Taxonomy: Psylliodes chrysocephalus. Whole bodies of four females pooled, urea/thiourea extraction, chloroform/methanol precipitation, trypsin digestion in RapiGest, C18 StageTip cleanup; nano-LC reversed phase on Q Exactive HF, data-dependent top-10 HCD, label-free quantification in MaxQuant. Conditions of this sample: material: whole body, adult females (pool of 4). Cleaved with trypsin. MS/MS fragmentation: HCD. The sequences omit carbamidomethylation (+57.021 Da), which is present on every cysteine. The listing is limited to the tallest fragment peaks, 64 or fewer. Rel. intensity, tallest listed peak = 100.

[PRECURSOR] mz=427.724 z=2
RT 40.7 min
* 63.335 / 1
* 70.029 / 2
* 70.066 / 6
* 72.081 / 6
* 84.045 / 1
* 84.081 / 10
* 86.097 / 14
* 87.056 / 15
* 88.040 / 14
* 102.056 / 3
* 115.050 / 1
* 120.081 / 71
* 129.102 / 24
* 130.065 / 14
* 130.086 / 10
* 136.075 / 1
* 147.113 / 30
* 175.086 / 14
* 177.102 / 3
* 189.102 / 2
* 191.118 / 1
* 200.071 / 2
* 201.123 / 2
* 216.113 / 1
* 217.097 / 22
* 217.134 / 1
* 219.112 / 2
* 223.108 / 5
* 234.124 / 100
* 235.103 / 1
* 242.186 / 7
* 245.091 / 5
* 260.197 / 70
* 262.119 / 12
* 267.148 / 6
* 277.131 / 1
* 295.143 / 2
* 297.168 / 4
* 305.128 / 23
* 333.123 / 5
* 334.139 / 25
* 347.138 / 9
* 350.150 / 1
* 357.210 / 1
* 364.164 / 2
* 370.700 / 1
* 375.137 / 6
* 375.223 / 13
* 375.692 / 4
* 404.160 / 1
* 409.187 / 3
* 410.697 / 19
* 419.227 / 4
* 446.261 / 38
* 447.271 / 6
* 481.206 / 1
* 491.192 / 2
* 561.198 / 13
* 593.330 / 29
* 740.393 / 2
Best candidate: NFFADLK
How sure: 0.99
PTMs: none
Cleavages seen: 6 of 6
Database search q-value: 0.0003
Taxon: Psylliodes chrysocephalus
Neutral mass: 853.433 Da
Order not fixed by the main ion series: none
What each peak is:
* 63.335 / 1 [unassigned]
* 70.029 / 2 [unassigned]
* 70.066 / 6 [unassigned]
* 72.081 / 6 [unassigned]
* 84.045 / 1 [unassigned]
* 84.081 / 10 [imm. K-NH3]
* 86.097 / 14 [imm. L/I]
* 87.056 / 15 [a1]
* 88.040 / 14 [imm. D]
* 102.056 / 3 [unassigned]
* 115.050 / 1 [unassigned]
* 120.081 / 71 [imm. F]
* 129.102 / 24 [y1-H2O]
* 130.065 / 14 [unassigned]
* 130.086 / 10 [y1-NH3]
* 136.075 / 1 [unassigned]
* 147.113 / 30 [y1]
* 175.086 / 14 [unassigned]
* 177.102 / 3 [unassigned]
* 189.102 / 2 [unassigned]
* 191.118 / 1 [int FA-CO]
* 200.071 / 2 [unassigned]
* 201.123 / 2 [unassigned]
* 216.113 / 1 [unassigned]
* 217.097 / 22 [unassigned]
* 217.134 / 1 [unassigned]
* 219.112 / 2 [int FA]
* 223.108 / 5 [unassigned]
* 234.124 / 100 [a2]
* 235.103 / 1 [unassigned]
* 242.186 / 7 [y2-H2O]
* 245.091 / 5 [b2-NH3]
* 260.197 / 70 [y2]
* 262.119 / 12 [b2]
* 267.148 / 6 [int FF-CO]
* 277.131 / 1 [unassigned]
* 295.143 / 2 [int FF]
* 297.168 / 4 [y5^2]
* 305.128 / 23 [unassigned]
* 333.123 / 5 [unassigned]
* 334.139 / 25 [int FAD]
* 347.138 / 9 [unassigned]
* 350.150 / 1 [unassigned]
* 357.210 / 1 [y3-H2O]
* 364.164 / 2 [unassigned]
* 370.700 / 1 [y6^2]
* 375.137 / 6 [unassigned]
* 375.223 / 13 [y3]
* 375.692 / 4 [unassigned]
* 404.160 / 1 [unassigned]
* 409.187 / 3 [b3]
* 410.697 / 19 [unassigned]
* 419.227 / 4 [unassigned]
* 446.261 / 38 [y4]
* 447.271 / 6 [unassigned]
* 481.206 / 1 [int FFAD]
* 491.192 / 2 [unassigned]
* 561.198 / 13 [unassigned]
* 593.330 / 29 [y5]
* 740.393 / 2 [y6]